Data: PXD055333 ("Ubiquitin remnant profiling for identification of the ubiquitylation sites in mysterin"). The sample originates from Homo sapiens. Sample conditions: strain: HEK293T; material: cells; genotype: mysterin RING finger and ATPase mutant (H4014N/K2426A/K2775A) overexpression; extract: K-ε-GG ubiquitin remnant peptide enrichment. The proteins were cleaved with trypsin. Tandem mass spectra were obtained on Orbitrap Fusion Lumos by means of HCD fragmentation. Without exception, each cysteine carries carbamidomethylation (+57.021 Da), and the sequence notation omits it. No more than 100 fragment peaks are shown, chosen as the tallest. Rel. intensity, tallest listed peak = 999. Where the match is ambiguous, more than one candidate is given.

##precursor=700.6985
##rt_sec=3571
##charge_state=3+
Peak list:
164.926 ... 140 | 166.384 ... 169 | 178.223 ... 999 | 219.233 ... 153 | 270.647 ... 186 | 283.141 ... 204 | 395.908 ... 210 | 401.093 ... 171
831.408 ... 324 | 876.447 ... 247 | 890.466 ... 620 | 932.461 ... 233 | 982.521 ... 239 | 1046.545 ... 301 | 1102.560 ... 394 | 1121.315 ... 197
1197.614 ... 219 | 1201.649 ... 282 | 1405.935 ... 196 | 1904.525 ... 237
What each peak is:
270.647	y4(2+)
831.408	y6
932.461	y7
1102.560	y9
Candidates, best first:
* K(gg)FICHVVGITYQHIDR (highly likely)
PTMs: a diglycine remnant of ubiquitin on K1
Theoretical neutral mass: 2099.0735 Da
Precursor error: +0.1 ppm
Cleavages seen: 4 of 15
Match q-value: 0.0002
Protein match: Eukaryotic translation initiation factor 3 subunit K (EIF3K, Q9UBQ5)
Residues: 140-155
Species: Homo sapiens
Measured neutral mass: 2099.074 Da